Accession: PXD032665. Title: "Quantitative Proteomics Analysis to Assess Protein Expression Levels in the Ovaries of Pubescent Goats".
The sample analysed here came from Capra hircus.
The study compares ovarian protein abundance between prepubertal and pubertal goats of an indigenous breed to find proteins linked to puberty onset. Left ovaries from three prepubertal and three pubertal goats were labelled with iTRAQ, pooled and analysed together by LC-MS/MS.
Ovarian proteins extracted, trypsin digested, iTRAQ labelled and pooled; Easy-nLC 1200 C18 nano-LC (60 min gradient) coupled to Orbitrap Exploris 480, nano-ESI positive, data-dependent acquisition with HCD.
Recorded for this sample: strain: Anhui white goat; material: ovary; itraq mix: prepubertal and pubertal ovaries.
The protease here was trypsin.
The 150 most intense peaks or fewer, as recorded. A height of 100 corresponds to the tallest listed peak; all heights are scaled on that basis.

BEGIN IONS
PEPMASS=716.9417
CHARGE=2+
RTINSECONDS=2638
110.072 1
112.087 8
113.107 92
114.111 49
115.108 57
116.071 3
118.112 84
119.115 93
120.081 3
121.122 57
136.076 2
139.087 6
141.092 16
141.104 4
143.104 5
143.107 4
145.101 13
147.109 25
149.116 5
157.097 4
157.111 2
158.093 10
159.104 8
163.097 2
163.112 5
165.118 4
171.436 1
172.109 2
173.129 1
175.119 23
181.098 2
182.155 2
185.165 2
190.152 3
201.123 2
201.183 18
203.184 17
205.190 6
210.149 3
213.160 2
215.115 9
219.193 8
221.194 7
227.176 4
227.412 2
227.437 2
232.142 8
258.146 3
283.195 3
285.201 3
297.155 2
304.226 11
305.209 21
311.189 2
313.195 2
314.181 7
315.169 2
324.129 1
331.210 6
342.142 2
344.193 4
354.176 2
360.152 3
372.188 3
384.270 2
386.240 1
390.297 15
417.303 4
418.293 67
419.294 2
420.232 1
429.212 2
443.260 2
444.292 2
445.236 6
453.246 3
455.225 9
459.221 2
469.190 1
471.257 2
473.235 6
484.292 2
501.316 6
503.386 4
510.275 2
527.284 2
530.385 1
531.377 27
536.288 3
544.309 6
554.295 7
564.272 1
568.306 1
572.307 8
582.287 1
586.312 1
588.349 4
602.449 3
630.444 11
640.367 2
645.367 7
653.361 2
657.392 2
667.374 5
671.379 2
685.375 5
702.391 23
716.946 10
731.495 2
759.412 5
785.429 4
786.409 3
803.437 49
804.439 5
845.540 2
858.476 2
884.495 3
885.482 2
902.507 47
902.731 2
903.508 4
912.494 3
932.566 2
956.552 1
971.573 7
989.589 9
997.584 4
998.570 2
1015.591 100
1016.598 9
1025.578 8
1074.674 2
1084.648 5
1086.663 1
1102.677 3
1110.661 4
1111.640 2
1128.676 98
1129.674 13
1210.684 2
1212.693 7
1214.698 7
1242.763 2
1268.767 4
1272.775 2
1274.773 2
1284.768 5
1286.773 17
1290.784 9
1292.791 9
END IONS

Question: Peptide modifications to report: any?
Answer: Yes, it is modified: an iTRAQ 8-plex tag on the N-terminus.

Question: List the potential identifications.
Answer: (+304.21)-ILVTGGSGLVGR
Est. probability: 99%

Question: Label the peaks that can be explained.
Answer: 1015.591 (y11) | 119.115 (reporter) | 113.107 (reporter) | 118.112 (reporter) | 418.293 (b1) | 115.108 (reporter) | 121.122 (reporter) | 114.111 (reporter) | 803.437 (y9) | 902.507 (y10) | 531.377 (b2) | 702.391 (y8) | 175.119 (y1) | 390.297 (a1) | 630.444 (b3) | 158.093 (y1-NH3) | 716.946 (precursor^2+) | 1016.598 (y11 isotope) | 215.115 (y2-NH3) | 989.589 (b8) | 112.087 (immonium R-NH3) | 232.142 (y2) | 971.573 (b8-H2O) | 645.367 (y7) | 314.181 (y3-NH3) | 331.210 (y3) | 501.316 (y5) | 685.375 (y8-NH3) | 804.439 (y9 isotope) | 1084.648 (b9-H2O) | 503.386 (a2) | 903.508 (y10 isotope) | 588.349 (y6) | 997.584 (y11-H2O) | 785.429 (y9-H2O) | 157.097 (internal VG) | 884.495 (y10-H2O) | 258.146 (internal VTG) | 602.449 (a3) | 786.409 (y9-NH3) | 1102.677 (b9) | 444.292 (y4) | 213.160 (internal LV) | 185.165 (internal LV-CO) | 932.566 (b7) | 419.294 (b1 isotope) | 845.540 (b6) | 731.495 (b4) | 998.570 (y11-NH3) | 315.169 (internal VTGG) | 885.482 (y10-NH3) | 484.292 (y5-NH3) | 201.123 (internal VT) | 173.129 (internal VT-CO)

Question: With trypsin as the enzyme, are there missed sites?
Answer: Missed cleavages: none.